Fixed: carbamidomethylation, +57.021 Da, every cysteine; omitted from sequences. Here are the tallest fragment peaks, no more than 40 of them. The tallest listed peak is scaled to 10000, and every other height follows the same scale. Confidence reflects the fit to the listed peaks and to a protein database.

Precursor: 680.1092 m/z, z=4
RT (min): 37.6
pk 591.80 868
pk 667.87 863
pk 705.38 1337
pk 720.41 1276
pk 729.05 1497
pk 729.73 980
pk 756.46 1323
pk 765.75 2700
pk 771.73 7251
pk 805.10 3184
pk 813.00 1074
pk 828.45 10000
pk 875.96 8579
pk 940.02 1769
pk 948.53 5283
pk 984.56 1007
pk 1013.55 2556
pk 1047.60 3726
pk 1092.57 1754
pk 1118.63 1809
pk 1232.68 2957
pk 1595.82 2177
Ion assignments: 720.41 is y6+ | 948.53 is y8+ | 1047.60 is y9+ | 1118.63 is y10+ | 1232.68 is y11+ | 875.96 is y16++ | 940.02 is y17++ | 1013.55 is y18++ | 1092.57 is y20++ | 771.73 is y21+++ | 828.45 is y23+++
Interpretation: AYAVEASFKGVNFTNAVIDRVNFGK
Conf.: 90%
Competing matches: none close
Modified residues: none
Precursor mass error: +3.8 ppm
Matched intensity: 73%
Cleavages seen: 11 of 24
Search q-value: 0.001
Neutral mass: 2716.408 Da
Stretches of unproven order: A1-Y2, A3-V4, A6-S7, G10-T14, I18-D19, R20-K25

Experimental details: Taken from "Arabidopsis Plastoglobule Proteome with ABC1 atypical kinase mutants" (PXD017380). Sample origin: Arabidopsis thaliana. Experimental condition: strain: Col-0; time: 2.5 weeks growth; medium: soil, 16 hour photoperiod. The proteins were cleaved with trypsin. The instrument in this experiment was Q Exactive.